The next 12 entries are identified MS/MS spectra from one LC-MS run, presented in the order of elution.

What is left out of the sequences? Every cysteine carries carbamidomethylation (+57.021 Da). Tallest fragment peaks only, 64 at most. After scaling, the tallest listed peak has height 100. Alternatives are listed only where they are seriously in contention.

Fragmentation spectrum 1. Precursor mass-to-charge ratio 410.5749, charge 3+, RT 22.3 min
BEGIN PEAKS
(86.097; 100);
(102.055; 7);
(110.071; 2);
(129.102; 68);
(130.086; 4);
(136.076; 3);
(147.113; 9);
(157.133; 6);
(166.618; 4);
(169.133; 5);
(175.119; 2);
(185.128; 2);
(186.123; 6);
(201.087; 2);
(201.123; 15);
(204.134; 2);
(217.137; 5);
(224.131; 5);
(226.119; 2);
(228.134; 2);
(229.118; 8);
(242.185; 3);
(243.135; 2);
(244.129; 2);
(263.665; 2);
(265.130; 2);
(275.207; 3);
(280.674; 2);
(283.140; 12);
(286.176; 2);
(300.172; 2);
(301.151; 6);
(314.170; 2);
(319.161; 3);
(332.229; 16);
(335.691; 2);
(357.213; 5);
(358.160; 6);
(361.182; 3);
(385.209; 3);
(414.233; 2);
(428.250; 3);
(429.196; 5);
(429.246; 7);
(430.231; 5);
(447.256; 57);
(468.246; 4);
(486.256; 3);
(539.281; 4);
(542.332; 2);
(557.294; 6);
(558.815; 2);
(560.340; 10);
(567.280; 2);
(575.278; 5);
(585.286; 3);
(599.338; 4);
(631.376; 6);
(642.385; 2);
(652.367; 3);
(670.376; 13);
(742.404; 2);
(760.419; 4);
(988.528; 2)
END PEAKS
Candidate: KLAESIQAEIK (confidence 0.90)
PTMs: none
Calculated mass: 1228.7027 Da
Precursor error: +0.1 ppm
Intensity explained: 41%
Fragment matches: Imm-L/I 86.097, Imm-E 102.055, y1-H2O 129.102, y1-NH3 130.086, y1 147.113, b2 242.185, LAE internal 314.170, y9-NH3++ 486.256, b6 642.385, y9 988.528

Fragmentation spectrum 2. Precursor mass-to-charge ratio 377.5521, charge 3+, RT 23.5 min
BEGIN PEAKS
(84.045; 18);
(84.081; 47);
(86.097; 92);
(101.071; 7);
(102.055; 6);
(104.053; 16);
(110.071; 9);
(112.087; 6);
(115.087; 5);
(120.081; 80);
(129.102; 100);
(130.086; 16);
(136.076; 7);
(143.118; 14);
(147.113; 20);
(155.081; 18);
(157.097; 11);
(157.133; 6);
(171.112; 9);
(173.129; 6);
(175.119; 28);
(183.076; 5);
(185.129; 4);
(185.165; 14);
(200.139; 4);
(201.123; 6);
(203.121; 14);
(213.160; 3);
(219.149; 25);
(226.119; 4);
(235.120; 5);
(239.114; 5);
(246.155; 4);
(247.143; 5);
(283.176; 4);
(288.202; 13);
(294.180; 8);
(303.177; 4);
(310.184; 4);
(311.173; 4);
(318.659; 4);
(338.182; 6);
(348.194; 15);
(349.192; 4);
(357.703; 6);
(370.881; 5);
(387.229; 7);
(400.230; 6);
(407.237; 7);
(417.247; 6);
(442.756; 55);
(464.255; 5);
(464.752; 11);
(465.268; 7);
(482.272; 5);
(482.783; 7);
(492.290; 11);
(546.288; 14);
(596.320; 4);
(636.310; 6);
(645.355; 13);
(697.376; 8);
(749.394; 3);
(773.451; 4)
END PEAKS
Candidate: FVAVTGPQRR (confidence 0.99)
PTMs: none
Calculated mass: 1129.6356 Da
Precursor error: -1.0 ppm
Intensity explained: 31%
Fragment matches: Imm-Q-NH3 84.045, Imm-Q 101.071, Imm-R-NH3 112.087, Imm-F 120.081, y1 175.119, a2 219.149, b2 247.143, y6-NH3++ 349.192, y6++ 357.703, y7++ 407.237, b4 417.247, y8++ 442.756, y9++ 492.290, y5-NH3 596.320, y6-NH3 697.376

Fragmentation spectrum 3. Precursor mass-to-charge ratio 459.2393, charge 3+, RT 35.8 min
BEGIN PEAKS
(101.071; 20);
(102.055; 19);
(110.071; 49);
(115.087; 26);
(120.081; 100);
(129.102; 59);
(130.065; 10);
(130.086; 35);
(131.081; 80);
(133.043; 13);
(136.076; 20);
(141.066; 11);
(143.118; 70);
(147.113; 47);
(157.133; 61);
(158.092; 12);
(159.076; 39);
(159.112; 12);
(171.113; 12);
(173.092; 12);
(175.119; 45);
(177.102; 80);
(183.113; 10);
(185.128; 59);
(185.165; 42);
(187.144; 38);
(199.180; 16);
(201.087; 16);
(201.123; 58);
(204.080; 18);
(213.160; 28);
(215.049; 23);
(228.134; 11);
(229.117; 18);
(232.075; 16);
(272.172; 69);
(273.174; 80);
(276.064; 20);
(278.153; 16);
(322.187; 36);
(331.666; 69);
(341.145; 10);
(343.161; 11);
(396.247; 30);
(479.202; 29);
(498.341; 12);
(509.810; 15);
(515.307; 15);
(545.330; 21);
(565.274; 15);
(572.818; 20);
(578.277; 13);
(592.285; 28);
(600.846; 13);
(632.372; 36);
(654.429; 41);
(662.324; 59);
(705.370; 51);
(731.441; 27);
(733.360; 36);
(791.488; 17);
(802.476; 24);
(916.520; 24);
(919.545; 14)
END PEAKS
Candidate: ACDLNAVTRLDK (confidence 0.90)
PTMs: only the fixed ones
Calculated mass: 1374.6925 Da
Precursor error: +2.6 ppm
Intensity explained: 16%
Fragment matches: y1-H2O 129.102, y1-NH3 130.086, Imm-C(cam) 133.043, y1 147.113, a2 204.080, b2 232.075, y9++ 515.307, y10++ 572.818, y5 632.372, y6 731.441, y7 802.476, y8 916.520

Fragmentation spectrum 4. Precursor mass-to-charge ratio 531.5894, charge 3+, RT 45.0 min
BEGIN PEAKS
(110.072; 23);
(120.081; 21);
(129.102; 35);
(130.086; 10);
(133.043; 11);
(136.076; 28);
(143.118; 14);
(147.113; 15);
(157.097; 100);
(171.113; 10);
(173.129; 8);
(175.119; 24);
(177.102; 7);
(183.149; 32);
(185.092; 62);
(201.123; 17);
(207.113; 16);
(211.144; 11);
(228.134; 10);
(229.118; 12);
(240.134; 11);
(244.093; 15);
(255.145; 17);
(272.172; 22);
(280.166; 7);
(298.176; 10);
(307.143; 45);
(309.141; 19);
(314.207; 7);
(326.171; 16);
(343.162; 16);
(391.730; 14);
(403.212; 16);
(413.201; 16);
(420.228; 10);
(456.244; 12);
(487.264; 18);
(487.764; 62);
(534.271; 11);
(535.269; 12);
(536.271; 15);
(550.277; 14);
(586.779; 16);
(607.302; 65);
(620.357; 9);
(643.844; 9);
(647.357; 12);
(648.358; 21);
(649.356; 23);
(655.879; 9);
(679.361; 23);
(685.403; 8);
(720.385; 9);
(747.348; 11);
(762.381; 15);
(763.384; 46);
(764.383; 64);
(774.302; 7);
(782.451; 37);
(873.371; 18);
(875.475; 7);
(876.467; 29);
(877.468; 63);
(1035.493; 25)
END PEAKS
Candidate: VGTYHGEEIGFMPR (confidence 0.99)
PTMs: none
Calculated mass: 1591.7453 Da
Precursor error: +0.7 ppm
Intensity explained: 33%
Fragment matches: Imm-H 110.072, Imm-F 120.081, a2 129.102, Imm-Y 136.076, b2 157.097, y1 175.119, b3-H2O 240.134, y2-NH3 255.145, y2 272.172, y3 403.212, y4 550.277, y10++ 586.779, y5 607.302, y6 720.385, y13++ 747.348, b8 873.371, y9 1035.493
Probably co-isolated: SPLDINICK/2 at m/z 530.28, with y1 147.113, b2 185.092, b3 298.176, y2 307.143, b4 413.201, y3 420.228, y4 534.271, y5 647.357, y6 762.381

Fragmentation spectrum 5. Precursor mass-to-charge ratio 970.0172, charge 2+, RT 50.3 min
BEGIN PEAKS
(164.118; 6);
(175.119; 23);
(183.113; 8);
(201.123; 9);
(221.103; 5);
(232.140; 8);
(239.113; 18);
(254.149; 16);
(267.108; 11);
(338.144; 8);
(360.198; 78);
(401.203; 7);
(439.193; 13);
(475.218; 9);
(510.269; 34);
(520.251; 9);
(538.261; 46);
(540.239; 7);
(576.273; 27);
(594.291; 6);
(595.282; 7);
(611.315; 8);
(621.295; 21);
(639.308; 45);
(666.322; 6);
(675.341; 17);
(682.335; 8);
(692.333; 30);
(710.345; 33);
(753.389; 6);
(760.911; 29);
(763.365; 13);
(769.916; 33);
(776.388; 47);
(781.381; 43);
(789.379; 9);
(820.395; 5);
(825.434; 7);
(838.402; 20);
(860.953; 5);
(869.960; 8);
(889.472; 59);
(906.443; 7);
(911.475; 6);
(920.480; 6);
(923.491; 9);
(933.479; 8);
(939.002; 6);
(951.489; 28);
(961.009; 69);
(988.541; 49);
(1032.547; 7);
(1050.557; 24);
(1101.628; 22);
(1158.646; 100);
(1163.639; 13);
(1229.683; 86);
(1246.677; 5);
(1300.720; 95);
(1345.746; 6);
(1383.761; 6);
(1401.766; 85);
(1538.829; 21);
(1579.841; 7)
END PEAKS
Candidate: VTAEHTAAGLVITVTDQGR (confidence 0.99)
PTMs: none
Calculated mass: 1938.0171 Da
Precursor error: +1.4 ppm
Intensity explained: 95%
Fragment matches: y1 175.119, b2-H2O 183.113, b2 201.123, HT-H2O internal 221.103, y2 232.140, HT internal 239.113, b3-H2O 254.149, EH internal 267.108, AEH internal 338.144, y3 360.198, b4 401.203, TAEH internal 439.193, a5 510.269, b5-H2O 520.251, b5 538.261, y5 576.273, a6 611.315, b6-H2O 621.295, b6 639.308, y6 675.341, b7-H2O 692.333, b7 710.345, a8 753.389, y15-H2O++ 760.911, b8-H2O 763.365, y15++ 769.916, y7 776.388, b8 781.381, b9-H2O 820.395, y16-H2O++ 825.434, b9 838.402, y17-H2O++ 860.953, y17++ 869.960, y8 889.472, y18-H2O++ 911.475, y18++ 920.480, a10 923.491, b10-H2O 933.479, b10 951.489, parent-H2O++ 961.009, y9 988.541, b11-H2O 1032.547, b11 1050.557, y10 1101.628, y11 1158.646, b12 1163.639, y12 1229.683, b13-H2O 1246.677, y13 1300.720, b14-H2O 1345.746, y14-H2O 1383.761, y14 1401.766, y15 1538.829, b16 1579.841

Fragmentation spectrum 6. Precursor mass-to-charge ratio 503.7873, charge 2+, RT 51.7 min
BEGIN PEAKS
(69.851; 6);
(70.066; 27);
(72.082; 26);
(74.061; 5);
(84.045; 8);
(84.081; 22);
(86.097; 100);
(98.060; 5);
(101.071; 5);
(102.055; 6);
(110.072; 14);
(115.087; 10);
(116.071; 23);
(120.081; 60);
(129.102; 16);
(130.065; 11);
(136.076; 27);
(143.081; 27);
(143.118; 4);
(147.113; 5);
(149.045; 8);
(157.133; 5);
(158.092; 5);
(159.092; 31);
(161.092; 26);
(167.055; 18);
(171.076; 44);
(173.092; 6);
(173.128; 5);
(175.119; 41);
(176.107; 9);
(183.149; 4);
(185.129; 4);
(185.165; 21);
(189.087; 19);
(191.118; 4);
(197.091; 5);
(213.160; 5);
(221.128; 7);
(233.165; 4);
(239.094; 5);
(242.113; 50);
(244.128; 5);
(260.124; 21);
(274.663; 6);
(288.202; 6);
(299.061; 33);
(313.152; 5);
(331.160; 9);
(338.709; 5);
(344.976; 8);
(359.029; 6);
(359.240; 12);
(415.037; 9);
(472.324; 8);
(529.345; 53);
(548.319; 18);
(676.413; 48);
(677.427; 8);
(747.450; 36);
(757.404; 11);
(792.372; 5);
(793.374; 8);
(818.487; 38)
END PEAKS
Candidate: STAAFGLALR (confidence 0.99)
PTMs: none
Calculated mass: 1005.5607 Da
Precursor error: -0.7 ppm
Intensity explained: 59%
Fragment matches: Imm-T 74.061, Imm-L/I 86.097, AA-CO internal 115.087, Imm-F 120.081, AA internal 143.081, LA-CO internal 157.133, y1-NH3 158.092, a2 161.092, b2-H2O 171.076, TA internal 173.092, y1 175.119, LA internal 185.129, b2 189.087, b3-H2O 242.113, TAA internal 244.128, b3 260.124, y2 288.202, b4-H2O 313.152, b4 331.160, y6++ 338.709, y3 359.240, y4 472.324, y5 529.345, y6 676.413, y7 747.450, y8 818.487

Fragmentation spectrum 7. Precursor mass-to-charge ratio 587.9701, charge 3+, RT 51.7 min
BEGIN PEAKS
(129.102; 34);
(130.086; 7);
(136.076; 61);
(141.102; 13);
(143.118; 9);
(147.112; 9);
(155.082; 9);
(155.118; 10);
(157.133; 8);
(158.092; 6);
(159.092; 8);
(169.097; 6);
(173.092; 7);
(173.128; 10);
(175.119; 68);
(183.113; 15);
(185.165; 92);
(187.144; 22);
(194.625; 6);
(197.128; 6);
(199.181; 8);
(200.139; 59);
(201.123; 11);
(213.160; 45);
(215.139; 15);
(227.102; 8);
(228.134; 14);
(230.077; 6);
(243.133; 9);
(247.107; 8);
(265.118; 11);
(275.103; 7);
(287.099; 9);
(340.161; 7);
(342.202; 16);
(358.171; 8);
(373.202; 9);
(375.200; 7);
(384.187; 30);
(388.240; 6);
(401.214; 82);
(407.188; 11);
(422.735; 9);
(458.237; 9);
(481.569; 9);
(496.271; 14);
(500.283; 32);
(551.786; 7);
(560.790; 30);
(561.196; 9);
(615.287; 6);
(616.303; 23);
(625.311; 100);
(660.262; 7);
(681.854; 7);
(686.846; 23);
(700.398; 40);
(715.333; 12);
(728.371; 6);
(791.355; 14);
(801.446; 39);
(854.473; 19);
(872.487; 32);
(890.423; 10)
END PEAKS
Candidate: VIEYGGDGVATLSVPER (confidence 0.99)
PTMs: none
Calculated mass: 1760.8945 Da
Precursor error: -3.4 ppm
Intensity explained: 58%
Fragment matches: Imm-Y 136.076, AT-H2O internal 155.082, y1-NH3 158.092, AT internal 173.092, LS-CO internal 173.128, y1 175.119, LS-H2O internal 183.113, a2 185.165, TL-CO internal 187.144, VP internal 197.128, LS internal 201.123, b2 213.160, TL internal 215.139, PE internal 227.102, GVA internal 228.134, GGD internal 230.077, IE internal 243.133, GGDG internal 287.099, b3 342.202, y3-NH3 384.187, y3 401.214, y4 500.283, y6 700.398, b8 791.355, y7 801.446, y8-H2O 854.473, y8 872.487, b9 890.423

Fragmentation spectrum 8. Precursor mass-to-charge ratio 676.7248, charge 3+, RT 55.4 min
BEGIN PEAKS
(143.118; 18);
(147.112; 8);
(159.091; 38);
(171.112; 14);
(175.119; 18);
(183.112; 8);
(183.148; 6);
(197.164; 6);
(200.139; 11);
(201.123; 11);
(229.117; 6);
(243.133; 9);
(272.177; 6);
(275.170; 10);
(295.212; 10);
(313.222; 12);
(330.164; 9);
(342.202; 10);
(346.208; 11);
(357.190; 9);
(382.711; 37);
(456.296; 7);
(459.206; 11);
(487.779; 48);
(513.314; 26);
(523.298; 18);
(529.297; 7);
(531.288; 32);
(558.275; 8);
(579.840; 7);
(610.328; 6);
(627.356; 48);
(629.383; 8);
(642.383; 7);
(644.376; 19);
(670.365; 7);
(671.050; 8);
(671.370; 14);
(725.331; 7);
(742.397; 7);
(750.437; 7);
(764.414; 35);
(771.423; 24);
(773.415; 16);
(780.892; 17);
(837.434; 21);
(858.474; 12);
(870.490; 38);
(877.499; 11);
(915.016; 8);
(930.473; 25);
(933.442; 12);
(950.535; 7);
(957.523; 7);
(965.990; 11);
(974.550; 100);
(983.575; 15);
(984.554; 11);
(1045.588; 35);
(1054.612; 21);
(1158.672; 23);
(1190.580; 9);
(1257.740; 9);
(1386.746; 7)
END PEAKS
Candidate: KAISELEVLAPLHNGPALR (confidence 0.99)
PTMs: none
Calculated mass: 2027.1528 Da
Precursor error: -0.1 ppm
Intensity explained: 66%
Source protein: Acetate kinase (ackA, Q2RJY3)
Position in protein: 110-128
Fragment matches: y1 175.119, b2-NH3 183.112, b2 200.139, IS internal 201.123, EV internal 229.117, EL internal 243.133, b3-H2O 295.212, b3 313.222, ISE internal 330.164, LEV internal 342.202, y7++ 382.711, y4 456.296, SELE internal 459.206, y9++ 487.779, y5 513.314, y10++ 523.298, b5 529.297, y11++ 579.840, y6-NH3 610.328, y6 627.356, b6 642.383, parent-NH3+++ 671.050, y14++ 750.437, y7 764.414, b7 771.423, y16++ 858.474, b8 870.490, y8 877.499, y17++ 915.016, y18++ 950.535, y9-NH3 957.523, y9 974.550, b9 983.575, y10 1045.588, b10 1054.612, y11 1158.672, y12 1257.740
Probably co-isolated: VAWIVRDGSLCELGQAGAK/3 at m/z 677.35, with y1 147.112, b2 171.112, y3 275.170, y4 346.208, b3 357.190, y6 531.288, y7 644.376, y8 773.415, y9 933.442, y12 1190.580

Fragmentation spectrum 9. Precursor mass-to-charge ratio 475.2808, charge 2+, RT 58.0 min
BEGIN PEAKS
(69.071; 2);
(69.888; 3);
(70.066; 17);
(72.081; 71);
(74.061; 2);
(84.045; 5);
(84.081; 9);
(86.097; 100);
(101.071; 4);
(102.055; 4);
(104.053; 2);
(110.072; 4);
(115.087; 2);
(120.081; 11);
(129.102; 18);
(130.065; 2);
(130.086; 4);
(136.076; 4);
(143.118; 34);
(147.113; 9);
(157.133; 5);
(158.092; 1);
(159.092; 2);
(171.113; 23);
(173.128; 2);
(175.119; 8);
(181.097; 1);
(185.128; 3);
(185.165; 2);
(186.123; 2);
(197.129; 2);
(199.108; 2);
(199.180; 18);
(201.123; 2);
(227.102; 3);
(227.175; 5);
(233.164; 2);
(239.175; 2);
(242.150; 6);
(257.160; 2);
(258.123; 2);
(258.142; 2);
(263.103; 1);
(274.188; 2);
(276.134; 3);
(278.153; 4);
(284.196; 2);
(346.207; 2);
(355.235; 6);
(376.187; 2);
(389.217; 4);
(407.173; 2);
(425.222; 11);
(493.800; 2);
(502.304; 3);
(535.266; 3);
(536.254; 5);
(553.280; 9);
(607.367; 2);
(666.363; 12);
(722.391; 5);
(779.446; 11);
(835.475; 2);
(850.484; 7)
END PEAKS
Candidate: VAIIQFMK (confidence 0.99)
PTMs: none
Calculated mass: 948.5467 Da
Precursor error: +0.4 ppm
Intensity explained: 81%
Source protein: Cob(I)yrinic acid a,c-diamide adenosyltransferase (Moth_1351, Q2RIS5)
Position in protein: 37-44
Fragment matches: Imm-V 72.081, Imm-Q-NH3 84.045, Imm-K-NH3 84.081, Imm-L/I 86.097, Imm-Q 101.071, Imm-M 104.053, Imm-F 120.081, y1-H2O 129.102, y1-NH3 130.086, a2 143.118, y1 147.113, AI-CO internal 157.133, b2 171.113, AI internal 185.128, II-CO internal 199.180, II internal 227.175, IQ internal 242.150, QF internal 276.134, y2 278.153, b3 284.196, IIQ internal 355.235, IQF internal 389.217, QFM internal 407.173, y3 425.222, IIQF internal 502.304, y4-H2O 535.266, y4-NH3 536.254, y4 553.280, y5 666.363, y6 779.446, y7 850.484

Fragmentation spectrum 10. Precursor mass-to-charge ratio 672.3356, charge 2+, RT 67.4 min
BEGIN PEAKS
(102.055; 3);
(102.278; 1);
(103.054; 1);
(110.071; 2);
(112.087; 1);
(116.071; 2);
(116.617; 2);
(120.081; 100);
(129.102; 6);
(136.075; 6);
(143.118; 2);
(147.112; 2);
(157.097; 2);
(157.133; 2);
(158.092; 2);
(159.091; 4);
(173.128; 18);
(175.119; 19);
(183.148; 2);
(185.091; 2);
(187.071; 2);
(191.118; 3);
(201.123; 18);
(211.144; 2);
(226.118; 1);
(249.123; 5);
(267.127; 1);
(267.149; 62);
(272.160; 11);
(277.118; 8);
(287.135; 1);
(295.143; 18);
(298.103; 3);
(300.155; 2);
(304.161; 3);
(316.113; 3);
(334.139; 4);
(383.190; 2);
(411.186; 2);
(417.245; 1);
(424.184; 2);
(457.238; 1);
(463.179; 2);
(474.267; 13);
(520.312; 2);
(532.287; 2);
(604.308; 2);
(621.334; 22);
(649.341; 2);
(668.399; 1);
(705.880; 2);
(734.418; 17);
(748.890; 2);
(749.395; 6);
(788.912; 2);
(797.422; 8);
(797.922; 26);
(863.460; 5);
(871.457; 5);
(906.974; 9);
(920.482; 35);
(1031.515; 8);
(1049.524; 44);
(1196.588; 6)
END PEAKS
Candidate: FFEGEIFGLER (confidence 0.99)
PTMs: none
Calculated mass: 1342.6558 Da
Precursor error: +0.7 ppm
Intensity explained: 71%
Fragment matches: Imm-E 102.055, Imm-R-NH3 112.087, Imm-F 120.081, y1-NH3 158.092, y1 175.119, EG internal 187.071, FE-CO internal 249.123, a2 267.149, FE internal 277.118, y2-NH3 287.135, b2 295.143, EGE-H2O internal 298.103, GEI internal 300.155, y2 304.161, EGE internal 316.113, FEG internal 334.139, y3 417.245, b3 424.184, y4-NH3 457.238, FEGE internal 463.179, y4 474.267, y5-NH3 604.308, y5 621.334, y6 734.418, y7 863.460, y8 920.482, y9-H2O 1031.515, y9 1049.524, y10 1196.588

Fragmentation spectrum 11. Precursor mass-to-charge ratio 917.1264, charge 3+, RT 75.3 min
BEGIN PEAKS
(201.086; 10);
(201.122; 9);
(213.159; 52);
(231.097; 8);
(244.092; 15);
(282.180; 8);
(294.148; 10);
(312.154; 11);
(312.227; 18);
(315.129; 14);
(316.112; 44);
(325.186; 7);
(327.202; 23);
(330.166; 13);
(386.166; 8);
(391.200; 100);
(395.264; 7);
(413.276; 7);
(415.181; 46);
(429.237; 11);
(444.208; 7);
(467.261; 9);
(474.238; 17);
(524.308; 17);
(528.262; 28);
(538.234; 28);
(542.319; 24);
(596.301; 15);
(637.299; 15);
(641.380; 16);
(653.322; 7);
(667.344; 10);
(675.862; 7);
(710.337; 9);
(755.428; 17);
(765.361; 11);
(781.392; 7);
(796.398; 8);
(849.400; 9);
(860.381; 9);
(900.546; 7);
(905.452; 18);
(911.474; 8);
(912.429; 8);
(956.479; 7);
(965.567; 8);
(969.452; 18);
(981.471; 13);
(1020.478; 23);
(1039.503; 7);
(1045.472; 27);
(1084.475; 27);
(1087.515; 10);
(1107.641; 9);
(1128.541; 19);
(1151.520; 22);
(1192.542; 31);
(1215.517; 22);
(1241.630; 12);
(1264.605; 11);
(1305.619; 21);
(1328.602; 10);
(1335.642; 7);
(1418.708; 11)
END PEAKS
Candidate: VIVTEVNPIAANEALMDGFQVM[+15.9949]PM[+15.9949]K (confidence 0.99)
PTMs: oxidation on M22 and oxidation on M24
Calculated mass: 2748.3536 Da
Precursor error: +1.4 ppm
Intensity explained: 66%
Fragment matches: EA internal 201.086, VT internal 201.122, b2 213.159, TE internal 231.097, NE internal 244.092, PIA internal 282.180, y2 294.148, VTE-H2O internal 312.154, b3 312.227, ANE internal 315.129, NPI internal 325.186, y3-CH4SO 327.202, VTE internal 330.166, AANE internal 386.166, y3 391.200, b4-H2O 395.264, b4 413.276, VTEV internal 429.237, TEVN internal 444.208, PIAAN internal 467.261, y4-CH4SO 474.238, b5-H2O 524.308, y4 538.234, b5 542.319, PIAANE internal 596.301, y5 637.299, b6 641.380, b7 755.428, y6 765.361, y8-CH4SO 905.452, y7 912.429, b9 965.567, y8 969.452, y9-CH4SO 1020.478, y9 1084.475, b11 1107.641, y10-CH4SO 1151.520, y10 1215.517, y11-CH4SO 1264.605, y11 1328.602, y12-CH4SO 1335.642

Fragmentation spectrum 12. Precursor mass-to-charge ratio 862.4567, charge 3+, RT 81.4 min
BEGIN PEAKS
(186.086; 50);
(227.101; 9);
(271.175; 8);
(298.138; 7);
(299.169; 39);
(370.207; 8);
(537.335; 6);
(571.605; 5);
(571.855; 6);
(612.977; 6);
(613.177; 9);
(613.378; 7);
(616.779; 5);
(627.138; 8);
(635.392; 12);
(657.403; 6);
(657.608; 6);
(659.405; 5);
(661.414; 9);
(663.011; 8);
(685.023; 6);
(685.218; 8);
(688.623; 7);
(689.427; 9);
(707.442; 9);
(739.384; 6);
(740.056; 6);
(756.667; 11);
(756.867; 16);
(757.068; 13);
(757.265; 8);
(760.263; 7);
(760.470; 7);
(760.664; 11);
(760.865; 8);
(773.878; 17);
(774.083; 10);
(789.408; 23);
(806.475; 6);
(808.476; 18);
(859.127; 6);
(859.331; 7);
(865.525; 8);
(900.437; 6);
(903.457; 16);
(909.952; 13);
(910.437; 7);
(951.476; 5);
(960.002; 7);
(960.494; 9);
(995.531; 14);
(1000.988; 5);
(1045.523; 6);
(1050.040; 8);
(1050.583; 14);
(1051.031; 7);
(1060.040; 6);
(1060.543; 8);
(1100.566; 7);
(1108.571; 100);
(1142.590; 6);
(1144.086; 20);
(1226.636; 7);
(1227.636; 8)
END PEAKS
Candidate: ANIAPEAIIDQLTSVSCPNFLRR (confidence 0.90)
PTMs: only the fixed ones
Calculated mass: 2584.3432 Da
Precursor error: +2.0 ppm
Intensity explained: 44%
Fragment matches: b2 186.086, PE internal 227.101, a3 271.175, APE internal 298.138, b3 299.169, b4 370.207, y13++ 789.408, y15++ 903.457, y16++ 960.002, y17++ 995.531, y18-H2O++ 1051.031, y18++ 1060.040, y18++ isotope 1060.543, y19++ 1108.571, y20++ 1144.086

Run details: This sample is of Moorella thermoacetica ATCC 39073 origin. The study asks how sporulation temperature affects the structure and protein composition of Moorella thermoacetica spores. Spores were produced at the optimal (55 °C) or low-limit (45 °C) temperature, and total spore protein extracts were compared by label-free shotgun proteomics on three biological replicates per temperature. Sample details: strain: ATCC 39073; material: spores; treatment: sporulation at 55 °C; medium: meat liver agar; extract: total spore protein extract. The proteins were cleaved with trypsin. The instrument was Exactive Plus, and the fragmentation method was HCD.